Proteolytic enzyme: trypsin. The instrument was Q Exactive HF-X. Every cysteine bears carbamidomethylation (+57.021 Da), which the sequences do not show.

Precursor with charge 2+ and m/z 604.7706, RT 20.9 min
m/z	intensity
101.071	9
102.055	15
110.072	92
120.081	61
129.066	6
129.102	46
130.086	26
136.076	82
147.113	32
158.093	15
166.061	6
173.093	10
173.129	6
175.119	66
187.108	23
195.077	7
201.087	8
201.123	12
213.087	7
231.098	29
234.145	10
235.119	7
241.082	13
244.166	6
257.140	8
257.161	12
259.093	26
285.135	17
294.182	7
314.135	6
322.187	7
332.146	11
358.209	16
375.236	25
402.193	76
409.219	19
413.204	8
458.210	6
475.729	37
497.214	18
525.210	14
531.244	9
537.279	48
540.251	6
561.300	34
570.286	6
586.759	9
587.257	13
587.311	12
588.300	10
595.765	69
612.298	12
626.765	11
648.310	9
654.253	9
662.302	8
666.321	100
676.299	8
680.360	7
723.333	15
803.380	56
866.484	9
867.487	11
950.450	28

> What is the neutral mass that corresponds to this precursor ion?
It comes to 1207.527 Da, via (m/z − 1.00728) × 2.

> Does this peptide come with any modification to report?
No, none.

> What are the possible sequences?
EEFHEQSFR (very strong, 99%)

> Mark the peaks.
m/z 101.071: imm. Q
m/z 102.055: a1
m/z 110.072: imm. H
m/z 120.081: imm. F
m/z 158.093: y1-NH3
m/z 175.119: y1
m/z 231.098: a2
m/z 241.082: b2-H2O
m/z 257.140: int(FH-CO)
m/z 259.093: b2
m/z 285.135: int(FH)
m/z 322.187: y2
m/z 402.193: y6(2+)
m/z 409.219: y3
m/z 475.729: y7(2+)
m/z 525.210: b4-H2O
m/z 531.244: y8-H2O(2+)
m/z 537.279: y4
m/z 540.251: y8(2+)
m/z 595.765: precursor-H2O(2+)
m/z 648.310: y5-H2O
m/z 654.253: b5-H2O
m/z 666.321: y5
m/z 803.380: y6
m/z 950.450: y7

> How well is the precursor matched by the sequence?
The calculated value is m/z 604.7702, and the resulting error is +0.7 ppm.

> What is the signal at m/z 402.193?
The identity of the m/z 402.193 peak is y6(2+): the last 6 residues (HEQSFR), charge 2+.

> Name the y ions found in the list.
y1, y2, y3, y4, y5, y6, y7 and y8.

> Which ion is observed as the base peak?
The ion at m/z 666.321 is y5, corresponding to the last 5 residues (EQSFR), charge 1+.